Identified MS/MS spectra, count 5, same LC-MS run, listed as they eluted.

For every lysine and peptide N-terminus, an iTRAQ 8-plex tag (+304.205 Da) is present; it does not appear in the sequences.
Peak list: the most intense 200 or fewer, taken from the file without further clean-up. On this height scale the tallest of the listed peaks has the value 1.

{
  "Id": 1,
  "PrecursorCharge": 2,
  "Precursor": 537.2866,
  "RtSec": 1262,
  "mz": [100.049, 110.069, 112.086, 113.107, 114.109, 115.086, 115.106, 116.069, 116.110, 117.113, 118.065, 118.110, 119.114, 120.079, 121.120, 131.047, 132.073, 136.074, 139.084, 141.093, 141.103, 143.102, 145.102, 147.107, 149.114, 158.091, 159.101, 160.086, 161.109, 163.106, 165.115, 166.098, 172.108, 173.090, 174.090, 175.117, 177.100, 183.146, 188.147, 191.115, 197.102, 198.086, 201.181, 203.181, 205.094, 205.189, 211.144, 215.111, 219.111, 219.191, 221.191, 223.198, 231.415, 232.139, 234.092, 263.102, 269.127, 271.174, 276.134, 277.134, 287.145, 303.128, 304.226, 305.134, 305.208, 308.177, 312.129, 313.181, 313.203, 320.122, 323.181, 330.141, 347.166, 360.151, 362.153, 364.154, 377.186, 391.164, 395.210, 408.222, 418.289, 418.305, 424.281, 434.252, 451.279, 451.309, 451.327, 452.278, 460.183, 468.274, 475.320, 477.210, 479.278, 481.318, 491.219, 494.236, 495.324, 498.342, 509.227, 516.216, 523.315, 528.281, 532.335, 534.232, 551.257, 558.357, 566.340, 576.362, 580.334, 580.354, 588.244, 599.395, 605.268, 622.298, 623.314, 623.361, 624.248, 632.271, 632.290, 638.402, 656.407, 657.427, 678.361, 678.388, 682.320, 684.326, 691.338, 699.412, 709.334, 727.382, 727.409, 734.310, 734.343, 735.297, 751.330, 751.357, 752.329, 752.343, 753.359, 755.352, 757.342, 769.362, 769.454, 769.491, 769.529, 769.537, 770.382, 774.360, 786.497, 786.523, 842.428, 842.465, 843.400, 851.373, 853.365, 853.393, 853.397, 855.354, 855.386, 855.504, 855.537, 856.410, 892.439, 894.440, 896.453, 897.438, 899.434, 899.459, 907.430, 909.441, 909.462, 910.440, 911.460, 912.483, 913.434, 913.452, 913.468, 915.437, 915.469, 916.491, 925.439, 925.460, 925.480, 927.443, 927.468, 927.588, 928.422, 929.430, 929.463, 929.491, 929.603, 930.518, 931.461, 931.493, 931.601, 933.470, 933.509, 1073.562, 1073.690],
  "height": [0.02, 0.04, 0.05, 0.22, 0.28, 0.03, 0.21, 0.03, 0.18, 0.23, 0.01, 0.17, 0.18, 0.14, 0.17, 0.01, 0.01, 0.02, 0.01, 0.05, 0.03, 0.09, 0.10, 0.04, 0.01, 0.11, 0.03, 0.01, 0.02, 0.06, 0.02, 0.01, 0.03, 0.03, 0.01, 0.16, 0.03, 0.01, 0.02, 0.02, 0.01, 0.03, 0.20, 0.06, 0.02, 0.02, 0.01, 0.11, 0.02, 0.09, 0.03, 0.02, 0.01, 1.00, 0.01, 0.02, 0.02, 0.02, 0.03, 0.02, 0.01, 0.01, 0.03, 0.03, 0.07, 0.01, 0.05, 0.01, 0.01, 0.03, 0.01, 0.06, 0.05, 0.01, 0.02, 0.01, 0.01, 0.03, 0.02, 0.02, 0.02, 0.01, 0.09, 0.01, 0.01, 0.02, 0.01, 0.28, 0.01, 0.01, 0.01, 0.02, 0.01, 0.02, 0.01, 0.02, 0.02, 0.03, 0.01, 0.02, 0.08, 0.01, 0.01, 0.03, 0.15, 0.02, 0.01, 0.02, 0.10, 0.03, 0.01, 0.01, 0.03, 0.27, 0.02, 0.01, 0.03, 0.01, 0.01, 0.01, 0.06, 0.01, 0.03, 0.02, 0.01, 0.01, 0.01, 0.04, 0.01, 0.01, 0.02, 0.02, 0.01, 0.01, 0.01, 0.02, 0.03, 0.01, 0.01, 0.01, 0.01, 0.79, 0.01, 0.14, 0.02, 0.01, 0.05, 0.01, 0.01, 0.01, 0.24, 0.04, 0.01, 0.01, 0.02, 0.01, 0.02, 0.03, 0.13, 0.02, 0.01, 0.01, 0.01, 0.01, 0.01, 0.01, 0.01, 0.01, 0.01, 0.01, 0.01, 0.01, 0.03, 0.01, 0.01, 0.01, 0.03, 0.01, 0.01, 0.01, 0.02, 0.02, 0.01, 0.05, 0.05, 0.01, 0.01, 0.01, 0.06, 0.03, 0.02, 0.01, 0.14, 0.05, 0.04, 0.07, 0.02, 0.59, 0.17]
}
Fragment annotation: [(112.09, "imm R-NH3"), (113.11, "reporter"), (114.11, "reporter"), (115.11, "reporter"), (116.11, "reporter"), (117.11, "reporter"), (118.11, "reporter"), (119.11, "reporter"), (121.12, "reporter"), (158.09, "y1-NH3+"), (175.12, "y1+"), (215.11, "y2-NH3+"), (232.14, "y2+"), (276.13, "y5++"), (320.12, "int(GFD)"), (330.14, "y3-NH3+"), (347.17, "y3+"), (424.28, "a1+"), (452.28, "b1+"), (477.21, "y4-NH3+"), (494.24, "y4+"), (495.32, "a2+"), (523.32, "b2+"), (528.28, "precursor-H2O++"), (534.23, "y5-NH3+"), (551.26, "y5+"), (580.33, "b3+"), (605.27, "y6-NH3+"), (622.30, "y6+"), (699.41, "a4+"), (727.41, "b4+"), (842.43, "b5+"), (899.46, "b6+"), (1073.56, "precursor+")]
Candidate: FAGFDGR (0.99)
Explained intensity: 51% | Backbone bonds with an ion: 6 of 6 | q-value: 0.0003 | From protein: Metalloprotease (TEU_08595, A0A097QV73)

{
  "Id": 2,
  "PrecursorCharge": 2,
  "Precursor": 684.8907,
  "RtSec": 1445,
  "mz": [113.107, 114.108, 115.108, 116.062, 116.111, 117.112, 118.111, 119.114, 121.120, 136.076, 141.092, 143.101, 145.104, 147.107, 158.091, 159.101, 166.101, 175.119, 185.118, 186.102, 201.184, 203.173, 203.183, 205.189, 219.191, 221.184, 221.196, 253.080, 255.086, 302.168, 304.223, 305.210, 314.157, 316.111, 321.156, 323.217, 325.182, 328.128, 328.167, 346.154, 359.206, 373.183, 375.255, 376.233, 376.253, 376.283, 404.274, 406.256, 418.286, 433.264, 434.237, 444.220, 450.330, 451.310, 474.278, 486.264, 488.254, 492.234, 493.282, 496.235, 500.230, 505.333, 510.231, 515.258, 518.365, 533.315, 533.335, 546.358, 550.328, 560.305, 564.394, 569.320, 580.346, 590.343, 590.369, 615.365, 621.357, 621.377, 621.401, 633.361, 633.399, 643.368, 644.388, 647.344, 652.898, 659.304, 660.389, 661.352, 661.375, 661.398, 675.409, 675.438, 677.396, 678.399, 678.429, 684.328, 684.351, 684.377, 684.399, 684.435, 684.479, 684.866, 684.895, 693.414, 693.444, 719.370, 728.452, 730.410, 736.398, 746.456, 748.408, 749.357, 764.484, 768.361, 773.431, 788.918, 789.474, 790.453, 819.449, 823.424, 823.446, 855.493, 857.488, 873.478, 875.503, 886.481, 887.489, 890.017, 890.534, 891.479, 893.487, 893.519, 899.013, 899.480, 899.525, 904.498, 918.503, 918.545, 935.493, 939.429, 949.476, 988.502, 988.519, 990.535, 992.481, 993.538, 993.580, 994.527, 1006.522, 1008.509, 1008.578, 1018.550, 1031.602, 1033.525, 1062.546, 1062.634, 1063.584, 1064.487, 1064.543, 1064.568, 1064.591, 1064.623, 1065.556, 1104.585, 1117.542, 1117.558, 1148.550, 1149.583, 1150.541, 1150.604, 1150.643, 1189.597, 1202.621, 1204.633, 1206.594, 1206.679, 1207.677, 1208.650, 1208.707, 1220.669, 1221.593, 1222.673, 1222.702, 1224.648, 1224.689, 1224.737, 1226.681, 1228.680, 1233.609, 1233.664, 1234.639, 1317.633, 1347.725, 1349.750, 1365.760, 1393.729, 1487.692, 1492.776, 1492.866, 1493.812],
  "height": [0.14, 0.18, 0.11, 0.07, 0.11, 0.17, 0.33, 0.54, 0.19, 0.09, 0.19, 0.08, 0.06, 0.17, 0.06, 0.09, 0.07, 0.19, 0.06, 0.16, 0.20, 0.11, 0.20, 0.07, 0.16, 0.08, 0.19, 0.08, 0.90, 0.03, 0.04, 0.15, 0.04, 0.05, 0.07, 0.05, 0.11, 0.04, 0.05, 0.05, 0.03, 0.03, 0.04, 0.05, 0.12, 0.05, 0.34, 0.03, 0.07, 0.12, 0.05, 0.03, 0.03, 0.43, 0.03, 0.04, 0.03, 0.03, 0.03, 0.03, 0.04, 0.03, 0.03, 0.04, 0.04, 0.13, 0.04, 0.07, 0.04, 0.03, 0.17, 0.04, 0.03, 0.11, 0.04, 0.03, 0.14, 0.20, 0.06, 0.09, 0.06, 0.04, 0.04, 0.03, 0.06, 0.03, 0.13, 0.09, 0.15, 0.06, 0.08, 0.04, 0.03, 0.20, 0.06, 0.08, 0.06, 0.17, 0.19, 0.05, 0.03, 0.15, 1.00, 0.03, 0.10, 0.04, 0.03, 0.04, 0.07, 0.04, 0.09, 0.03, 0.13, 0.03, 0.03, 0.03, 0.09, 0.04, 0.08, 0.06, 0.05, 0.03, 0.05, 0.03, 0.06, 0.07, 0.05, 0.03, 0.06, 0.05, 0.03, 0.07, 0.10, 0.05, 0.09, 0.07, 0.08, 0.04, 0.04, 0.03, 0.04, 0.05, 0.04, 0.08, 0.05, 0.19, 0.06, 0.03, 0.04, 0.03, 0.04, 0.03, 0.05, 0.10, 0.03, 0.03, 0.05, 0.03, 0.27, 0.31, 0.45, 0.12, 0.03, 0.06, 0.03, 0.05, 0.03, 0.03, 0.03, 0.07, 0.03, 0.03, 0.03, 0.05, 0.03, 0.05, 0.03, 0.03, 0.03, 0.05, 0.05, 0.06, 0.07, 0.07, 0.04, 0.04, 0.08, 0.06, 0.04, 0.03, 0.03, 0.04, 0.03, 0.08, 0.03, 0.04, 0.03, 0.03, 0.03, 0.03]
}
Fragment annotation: [(113.11, "reporter"), (114.11, "reporter"), (115.11, "reporter"), (116.11, "reporter"), (117.11, "reporter"), (118.11, "reporter"), (119.11, "reporter"), (121.12, "reporter"), (136.08, "imm Y"), (158.09, "y1-NH3+"), (175.12, "y1+"), (305.21, "intact tag"), (321.16, "y2-NH3+"), (376.25, "b1+"), (433.26, "b2+"), (434.24, "y3-NH3+"), (518.37, "a3+"), (533.32, "y4-NH3+"), (546.36, "b3+"), (550.33, "y4+"), (615.37, "b4-H2O+"), (621.38, "y5+"), (633.40, "b4+"), (684.90, "precursor++"), (719.37, "y6-NH3+"), (730.41, "b5-H2O+"), (736.40, "y6+"), (748.41, "b5+"), (819.45, "b6+"), (823.42, "y7+"), (918.50, "b7+"), (993.54, "y9+"), (1031.60, "b8+")]
Candidate: AGLSDAVLYR (0.99)
Explained intensity: 28% | Backbone bonds with an ion: 9 of 9 | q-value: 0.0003 | From protein: ABC transporter ATP-binding protein (TEU_09495, A0A097QVP4)

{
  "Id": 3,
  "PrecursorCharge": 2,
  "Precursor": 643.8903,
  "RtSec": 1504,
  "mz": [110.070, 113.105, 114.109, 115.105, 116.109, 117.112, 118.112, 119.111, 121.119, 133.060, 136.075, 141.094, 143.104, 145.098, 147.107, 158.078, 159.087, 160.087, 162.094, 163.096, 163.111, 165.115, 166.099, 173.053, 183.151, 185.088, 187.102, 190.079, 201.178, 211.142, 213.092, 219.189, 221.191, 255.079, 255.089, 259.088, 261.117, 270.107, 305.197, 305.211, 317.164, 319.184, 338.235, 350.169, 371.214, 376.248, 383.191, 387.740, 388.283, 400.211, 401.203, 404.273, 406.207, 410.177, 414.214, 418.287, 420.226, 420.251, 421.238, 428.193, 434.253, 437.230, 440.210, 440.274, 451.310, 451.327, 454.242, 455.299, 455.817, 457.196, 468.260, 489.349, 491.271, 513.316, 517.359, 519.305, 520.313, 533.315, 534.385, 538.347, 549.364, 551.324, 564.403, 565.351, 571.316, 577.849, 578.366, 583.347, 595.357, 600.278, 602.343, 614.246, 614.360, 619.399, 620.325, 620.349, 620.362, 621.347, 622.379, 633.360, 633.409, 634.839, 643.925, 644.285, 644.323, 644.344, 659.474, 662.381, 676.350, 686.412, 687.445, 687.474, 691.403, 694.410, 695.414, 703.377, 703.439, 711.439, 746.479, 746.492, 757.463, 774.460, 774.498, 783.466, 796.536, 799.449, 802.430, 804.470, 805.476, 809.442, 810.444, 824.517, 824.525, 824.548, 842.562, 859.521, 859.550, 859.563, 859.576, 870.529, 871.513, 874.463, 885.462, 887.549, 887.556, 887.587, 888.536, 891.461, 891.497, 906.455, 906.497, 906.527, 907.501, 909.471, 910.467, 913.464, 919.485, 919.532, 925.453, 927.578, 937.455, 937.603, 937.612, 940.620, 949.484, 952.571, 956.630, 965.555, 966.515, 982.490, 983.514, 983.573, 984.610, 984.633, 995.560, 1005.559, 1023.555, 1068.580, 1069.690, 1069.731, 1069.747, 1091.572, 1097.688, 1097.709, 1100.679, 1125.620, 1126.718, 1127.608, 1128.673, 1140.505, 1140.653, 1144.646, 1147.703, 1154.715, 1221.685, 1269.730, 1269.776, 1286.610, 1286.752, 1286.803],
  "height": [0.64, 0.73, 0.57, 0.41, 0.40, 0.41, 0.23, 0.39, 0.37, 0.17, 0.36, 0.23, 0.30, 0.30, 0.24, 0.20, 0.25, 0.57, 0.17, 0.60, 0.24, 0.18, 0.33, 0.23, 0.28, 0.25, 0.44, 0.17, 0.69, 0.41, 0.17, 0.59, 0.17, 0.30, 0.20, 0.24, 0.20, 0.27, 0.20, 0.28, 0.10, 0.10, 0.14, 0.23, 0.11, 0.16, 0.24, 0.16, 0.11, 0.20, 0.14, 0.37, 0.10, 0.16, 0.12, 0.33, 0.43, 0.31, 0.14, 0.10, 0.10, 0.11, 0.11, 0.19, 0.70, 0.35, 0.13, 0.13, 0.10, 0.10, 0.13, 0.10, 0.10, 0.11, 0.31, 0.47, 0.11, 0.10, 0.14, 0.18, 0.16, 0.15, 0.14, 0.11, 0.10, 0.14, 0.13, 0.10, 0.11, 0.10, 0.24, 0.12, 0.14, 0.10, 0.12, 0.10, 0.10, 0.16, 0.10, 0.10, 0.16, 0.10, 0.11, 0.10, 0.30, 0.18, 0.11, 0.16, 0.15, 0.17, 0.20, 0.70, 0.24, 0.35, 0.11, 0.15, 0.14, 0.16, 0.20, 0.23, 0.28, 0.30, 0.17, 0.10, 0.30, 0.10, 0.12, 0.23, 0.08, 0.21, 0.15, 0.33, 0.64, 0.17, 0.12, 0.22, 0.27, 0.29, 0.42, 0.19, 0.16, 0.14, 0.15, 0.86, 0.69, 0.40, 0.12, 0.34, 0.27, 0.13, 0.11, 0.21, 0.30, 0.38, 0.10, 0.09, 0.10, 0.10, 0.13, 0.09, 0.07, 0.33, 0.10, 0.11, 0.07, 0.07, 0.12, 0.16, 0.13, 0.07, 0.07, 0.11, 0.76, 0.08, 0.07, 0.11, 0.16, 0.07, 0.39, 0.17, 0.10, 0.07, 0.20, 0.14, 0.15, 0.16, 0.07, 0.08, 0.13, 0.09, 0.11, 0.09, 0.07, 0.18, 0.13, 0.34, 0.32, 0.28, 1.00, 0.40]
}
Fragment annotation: [(113.11, "reporter"), (114.11, "reporter"), (115.11, "reporter"), (116.11, "reporter"), (117.11, "reporter"), (118.11, "reporter"), (119.11, "reporter"), (121.12, "reporter"), (133.06, "y1+"), (173.05, "y2-NH3+"), (190.08, "y2+"), (305.21, "intact tag"), (383.19, "y4-NH3+"), (387.74, "b4++"), (400.21, "y4+"), (418.29, "b1+"), (577.85, "b8++"), (686.41, "b3-NH3+"), (703.44, "b3+"), (746.48, "a4+"), (774.46, "b4+"), (859.56, "a5+"), (870.53, "b5-NH3+"), (887.56, "b5+"), (984.61, "b6+"), (1069.69, "a7+"), (1097.69, "b7+"), (1126.72, "a8+"), (1154.72, "b8+")]
Candidate: IREALPIGN (0.90)
Explained intensity: 20% | Backbone bonds with an ion: 7 of 8 | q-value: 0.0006 | From protein: Archaeal Lon protease (TEU_09685, A0A097QVS6)

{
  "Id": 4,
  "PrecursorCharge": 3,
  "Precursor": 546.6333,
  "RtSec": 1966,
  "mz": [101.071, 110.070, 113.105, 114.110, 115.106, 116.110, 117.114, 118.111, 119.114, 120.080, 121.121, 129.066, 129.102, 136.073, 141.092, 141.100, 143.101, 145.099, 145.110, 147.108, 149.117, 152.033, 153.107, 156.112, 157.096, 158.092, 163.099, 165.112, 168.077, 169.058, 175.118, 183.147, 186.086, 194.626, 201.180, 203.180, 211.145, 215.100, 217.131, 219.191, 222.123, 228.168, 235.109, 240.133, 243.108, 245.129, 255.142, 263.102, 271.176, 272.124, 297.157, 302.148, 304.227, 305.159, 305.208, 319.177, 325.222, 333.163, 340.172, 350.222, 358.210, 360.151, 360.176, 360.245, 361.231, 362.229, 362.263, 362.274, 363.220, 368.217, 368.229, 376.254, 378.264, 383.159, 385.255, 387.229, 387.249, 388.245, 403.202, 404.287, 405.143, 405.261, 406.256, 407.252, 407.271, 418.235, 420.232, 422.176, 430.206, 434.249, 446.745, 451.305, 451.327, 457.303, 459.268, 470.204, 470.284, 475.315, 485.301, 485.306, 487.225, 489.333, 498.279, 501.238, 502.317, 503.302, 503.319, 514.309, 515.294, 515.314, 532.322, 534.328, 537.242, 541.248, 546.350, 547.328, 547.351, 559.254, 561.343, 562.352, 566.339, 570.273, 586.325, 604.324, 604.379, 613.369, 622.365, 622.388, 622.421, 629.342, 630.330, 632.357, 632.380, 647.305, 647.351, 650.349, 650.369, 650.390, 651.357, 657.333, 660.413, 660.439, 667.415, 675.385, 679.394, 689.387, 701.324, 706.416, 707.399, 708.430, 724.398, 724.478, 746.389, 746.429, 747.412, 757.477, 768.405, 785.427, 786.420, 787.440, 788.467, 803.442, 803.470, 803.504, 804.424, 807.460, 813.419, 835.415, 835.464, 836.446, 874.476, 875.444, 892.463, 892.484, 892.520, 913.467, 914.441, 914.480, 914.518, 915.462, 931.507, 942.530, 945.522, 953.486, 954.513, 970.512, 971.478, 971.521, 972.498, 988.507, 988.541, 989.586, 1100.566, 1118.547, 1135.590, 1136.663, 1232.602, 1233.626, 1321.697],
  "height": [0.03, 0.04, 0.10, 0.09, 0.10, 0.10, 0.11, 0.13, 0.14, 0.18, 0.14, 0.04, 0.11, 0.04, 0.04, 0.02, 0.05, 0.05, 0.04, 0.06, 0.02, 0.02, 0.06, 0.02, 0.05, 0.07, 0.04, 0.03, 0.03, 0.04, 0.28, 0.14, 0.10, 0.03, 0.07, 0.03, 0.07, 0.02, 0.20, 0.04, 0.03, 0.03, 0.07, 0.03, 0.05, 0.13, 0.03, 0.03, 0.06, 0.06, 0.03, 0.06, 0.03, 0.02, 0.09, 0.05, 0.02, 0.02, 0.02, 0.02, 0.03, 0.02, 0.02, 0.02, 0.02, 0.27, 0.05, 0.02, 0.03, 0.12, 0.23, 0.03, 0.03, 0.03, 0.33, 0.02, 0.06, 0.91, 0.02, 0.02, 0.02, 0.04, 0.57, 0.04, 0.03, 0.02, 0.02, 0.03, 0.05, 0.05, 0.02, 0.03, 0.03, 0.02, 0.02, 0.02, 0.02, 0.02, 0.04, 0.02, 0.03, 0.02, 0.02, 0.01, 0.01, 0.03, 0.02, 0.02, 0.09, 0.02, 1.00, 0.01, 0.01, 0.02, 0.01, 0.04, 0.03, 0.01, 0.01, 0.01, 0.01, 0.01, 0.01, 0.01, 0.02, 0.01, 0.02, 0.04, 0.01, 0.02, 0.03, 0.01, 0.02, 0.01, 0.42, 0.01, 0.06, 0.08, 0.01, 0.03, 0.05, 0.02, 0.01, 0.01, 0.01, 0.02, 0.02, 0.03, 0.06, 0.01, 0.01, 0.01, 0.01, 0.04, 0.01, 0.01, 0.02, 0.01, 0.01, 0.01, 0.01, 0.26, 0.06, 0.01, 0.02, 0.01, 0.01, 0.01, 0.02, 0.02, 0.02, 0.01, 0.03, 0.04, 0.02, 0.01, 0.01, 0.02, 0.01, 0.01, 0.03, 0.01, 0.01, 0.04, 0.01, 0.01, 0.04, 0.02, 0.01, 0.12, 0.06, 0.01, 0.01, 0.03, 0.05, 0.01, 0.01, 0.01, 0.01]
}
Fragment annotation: [(101.07, "imm Q"), (113.11, "reporter"), (114.11, "reporter"), (115.11, "reporter"), (116.11, "reporter"), (117.11, "reporter"), (118.11, "reporter"), (119.11, "reporter"), (121.12, "reporter"), (129.10, "int(GV-CO)"), (157.10, "int(GV)"), (158.09, "y1-NH3+"), (175.12, "y1+"), (186.09, "int(GQ)"), (211.15, "int(PI)"), (217.13, "int(PF-CO)"), (235.11, "int(DF-CO)"), (243.11, "int(GQG)"), (245.13, "int(PF)"), (263.10, "int(DF)"), (271.18, "y2-NH3+"), (272.12, "int(GVD)"), (302.15, "int(PFG)"), (358.21, "int(FPI)"), (368.23, "y3-NH3+"), (378.26, "a1+"), (385.26, "y3+"), (406.26, "b1+"), (430.21, "int(PFGQ)"), (475.32, "a2+"), (485.30, "b2-H2O+"), (503.32, "b2+"), (515.29, "y4-NH3+"), (532.32, "y4+"), (622.39, "a3+"), (629.34, "y5-H2O+"), (630.33, "y5-NH3+"), (632.38, "b3-H2O+"), (647.35, "y5+"), (650.39, "b3+"), (689.39, "b4-H2O+"), (707.40, "b4+"), (746.43, "y6+"), (785.43, "y7-H2O+"), (786.42, "y7-NH3+"), (803.44, "y7+"), (835.46, "b5+"), (874.48, "b6-H2O+"), (875.44, "b6-NH3+"), (892.48, "b6+"), (914.48, "y8-NH3+"), (931.51, "y8+"), (970.51, "y9-H2O+"), (971.48, "y9-NH3+"), (988.51, "y9+"), (1118.55, "y10-NH3+"), (1135.59, "y10+")]
Candidate: TPFGQGVDFPIR (0.99)
Explained intensity: 56% | Backbone bonds with an ion: 10 of 11 | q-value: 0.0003 | From protein: Monovalent cation/H+ antiporter subunit D (TEU_01985, A0A097QRU6)

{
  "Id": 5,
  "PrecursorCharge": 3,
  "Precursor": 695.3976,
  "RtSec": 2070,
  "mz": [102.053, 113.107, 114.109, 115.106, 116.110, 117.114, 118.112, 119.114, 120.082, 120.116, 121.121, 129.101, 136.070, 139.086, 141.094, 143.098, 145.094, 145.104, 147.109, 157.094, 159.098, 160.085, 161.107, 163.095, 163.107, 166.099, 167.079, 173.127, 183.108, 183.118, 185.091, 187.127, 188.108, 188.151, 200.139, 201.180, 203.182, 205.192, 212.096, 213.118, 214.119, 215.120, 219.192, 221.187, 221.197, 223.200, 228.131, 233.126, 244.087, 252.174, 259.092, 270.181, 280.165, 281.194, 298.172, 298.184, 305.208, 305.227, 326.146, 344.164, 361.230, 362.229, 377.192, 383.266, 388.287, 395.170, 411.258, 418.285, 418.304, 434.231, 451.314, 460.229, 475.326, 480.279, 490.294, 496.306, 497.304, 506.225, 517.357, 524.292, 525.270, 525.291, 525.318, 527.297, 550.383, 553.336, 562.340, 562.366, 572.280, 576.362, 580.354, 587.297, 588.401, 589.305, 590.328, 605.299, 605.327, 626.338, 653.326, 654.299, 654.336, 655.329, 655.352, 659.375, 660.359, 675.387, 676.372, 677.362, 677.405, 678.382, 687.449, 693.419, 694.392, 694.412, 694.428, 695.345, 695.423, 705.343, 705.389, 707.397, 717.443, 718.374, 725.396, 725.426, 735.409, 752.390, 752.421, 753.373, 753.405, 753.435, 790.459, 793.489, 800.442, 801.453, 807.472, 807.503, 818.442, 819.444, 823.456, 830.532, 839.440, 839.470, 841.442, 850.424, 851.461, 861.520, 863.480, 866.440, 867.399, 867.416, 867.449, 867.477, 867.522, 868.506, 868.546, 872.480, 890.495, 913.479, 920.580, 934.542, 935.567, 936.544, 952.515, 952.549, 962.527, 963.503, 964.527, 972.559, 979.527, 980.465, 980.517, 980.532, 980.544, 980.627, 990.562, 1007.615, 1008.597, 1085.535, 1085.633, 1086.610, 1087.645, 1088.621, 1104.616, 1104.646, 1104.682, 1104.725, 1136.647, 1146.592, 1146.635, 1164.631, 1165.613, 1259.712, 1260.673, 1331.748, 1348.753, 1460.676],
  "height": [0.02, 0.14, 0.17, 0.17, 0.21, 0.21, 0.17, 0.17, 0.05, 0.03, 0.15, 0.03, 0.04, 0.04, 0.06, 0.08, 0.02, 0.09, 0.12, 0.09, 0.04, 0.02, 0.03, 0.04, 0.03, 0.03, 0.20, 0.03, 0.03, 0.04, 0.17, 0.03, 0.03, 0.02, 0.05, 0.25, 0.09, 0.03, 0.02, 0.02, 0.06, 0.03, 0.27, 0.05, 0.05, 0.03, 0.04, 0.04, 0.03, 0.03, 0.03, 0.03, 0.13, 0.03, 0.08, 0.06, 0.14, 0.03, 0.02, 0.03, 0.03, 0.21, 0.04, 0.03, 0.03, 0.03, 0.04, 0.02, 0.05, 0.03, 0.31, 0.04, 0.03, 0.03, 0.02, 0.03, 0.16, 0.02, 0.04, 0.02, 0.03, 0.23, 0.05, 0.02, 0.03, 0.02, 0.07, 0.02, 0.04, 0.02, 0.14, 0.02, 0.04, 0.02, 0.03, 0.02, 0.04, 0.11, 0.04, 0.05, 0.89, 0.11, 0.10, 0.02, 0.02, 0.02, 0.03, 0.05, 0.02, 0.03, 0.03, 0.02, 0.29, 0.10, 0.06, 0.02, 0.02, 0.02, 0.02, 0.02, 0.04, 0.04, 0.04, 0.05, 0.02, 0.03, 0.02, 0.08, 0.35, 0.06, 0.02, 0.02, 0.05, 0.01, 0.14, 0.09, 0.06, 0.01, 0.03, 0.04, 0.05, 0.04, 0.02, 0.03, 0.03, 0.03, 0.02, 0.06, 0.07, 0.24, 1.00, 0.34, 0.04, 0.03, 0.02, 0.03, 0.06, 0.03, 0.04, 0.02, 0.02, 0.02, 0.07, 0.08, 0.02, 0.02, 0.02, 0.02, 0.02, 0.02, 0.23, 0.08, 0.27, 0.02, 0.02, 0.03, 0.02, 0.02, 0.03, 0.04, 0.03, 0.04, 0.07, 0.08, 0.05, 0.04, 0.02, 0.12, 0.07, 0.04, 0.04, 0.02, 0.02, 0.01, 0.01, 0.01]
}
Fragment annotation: [(102.05, "imm E"), (113.11, "reporter"), (114.11, "reporter"), (115.11, "reporter"), (116.11, "reporter"), (117.11, "reporter"), (118.11, "reporter"), (119.11, "reporter"), (120.12, "reporter"), (121.12, "reporter"), (280.17, "int(LPS-H2O)"), (298.17, "int(LPS)"), (362.23, "b1+"), (411.26, "int(LPSI)"), (451.31, "y1+"), (497.30, "a2+"), (506.23, "int(YEVN)"), (525.29, "b2+"), (562.34, "y2-H2O+"), (580.35, "y2+"), (626.34, "a3+"), (654.34, "b3+"), (677.36, "y3-NH3+"), (735.41, "b4-H2O+"), (753.41, "b4+"), (790.46, "y4-NH3+"), (807.50, "y4+"), (850.42, "b5-NH3+"), (867.45, "b5+"), (920.58, "y5+"), (962.53, "b6-H2O+"), (963.50, "b6-NH3+"), (980.53, "b6+"), (990.56, "y6-NH3+"), (1007.62, "y6+"), (1087.65, "y7-NH3+"), (1104.65, "y7+"), (1146.59, "b8-H2O+"), (1164.63, "b8+"), (1259.71, "b9-H2O+"), (1260.67, "b9-NH3+")]
Candidate: GYEVNLPSILNEK (0.99)
Explained intensity: 43% | Backbone bonds with an ion: 11 of 12 | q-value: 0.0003 | From protein: Vitamin B12-dependent ribonucleotide reductase (TEU_03710, A0A097QSP7)

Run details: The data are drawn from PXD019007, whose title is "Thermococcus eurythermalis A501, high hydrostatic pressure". The sample analysed here came from Thermococcus eurythermalis. Sample conditions: strain: A501; material: cells; medium: Thermococcales rich medium; genome: CP008887-CP008888. The peptides come from proteins digested with trypsin. Instrument: TripleTOF 5600.